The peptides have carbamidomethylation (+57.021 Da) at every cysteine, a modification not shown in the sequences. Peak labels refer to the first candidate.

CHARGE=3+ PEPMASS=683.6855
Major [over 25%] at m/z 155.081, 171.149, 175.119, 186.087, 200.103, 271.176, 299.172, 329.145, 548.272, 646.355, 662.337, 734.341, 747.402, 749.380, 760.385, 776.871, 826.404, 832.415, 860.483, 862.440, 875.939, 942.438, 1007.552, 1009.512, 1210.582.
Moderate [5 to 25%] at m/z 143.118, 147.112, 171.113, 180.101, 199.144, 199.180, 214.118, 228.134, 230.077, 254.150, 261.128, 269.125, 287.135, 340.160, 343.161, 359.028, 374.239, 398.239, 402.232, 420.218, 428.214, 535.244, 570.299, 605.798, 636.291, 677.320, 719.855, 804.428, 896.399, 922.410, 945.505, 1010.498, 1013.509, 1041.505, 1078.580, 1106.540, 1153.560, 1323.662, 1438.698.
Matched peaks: y1 +R = 175.119, y5 = 548.272, y6 +E = 677.320, y7 +G = 734.341, y8 +K = 862.440, y9 +F = 1009.512, y11 +GS = 1153.560, y12 +G = 1210.582, y12^2+ = 605.798, y13 +L = 1323.662, y13^2+ = 662.337, y14 +D = 1438.698, y14^2+ = 719.855, y15^2+ +N = 776.871, y16^2+ +V = 826.404, y17^2+ +V = 875.939, b3 +GAA = 200.103, b4 +V = 299.172, b5 +V = 398.239, a4 = 271.176, AV-CO internal = 143.118, AV internal = 171.113, VV-CO internal = 171.149, GQ internal = 186.087, VV internal = 199.144, VN internal = 214.118, LGG internal = 228.134, ND internal = 230.077, VND internal = 329.145, NDL internal = 343.161, VVND internal = 428.214
Potential peptides:
* GAAVVVNDLGGSFKGEGQSTR (99%)
Error: +2.9 ppm; Share of listed intensity explained: 57%; Bond coverage: 14 of 20; Protein's organism: Dreissena polymorpha; Stretches of unproven order: G1-A3, G11-S12, G17-T20
Probably co-isolated: NRADISNGNVLM[Oxidation]LTDSSAR, 3+, precursor 684.01. Ions: y4 = 420.218, y5 = 535.244, b5 = 570.299, y6 = 636.291, y7 = 749.380, b9 = 942.438, b10 = 1041.505

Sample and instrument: Source organism: Dreissena polymorpha. Digest: trypsin. Instrument used: Q Exactive.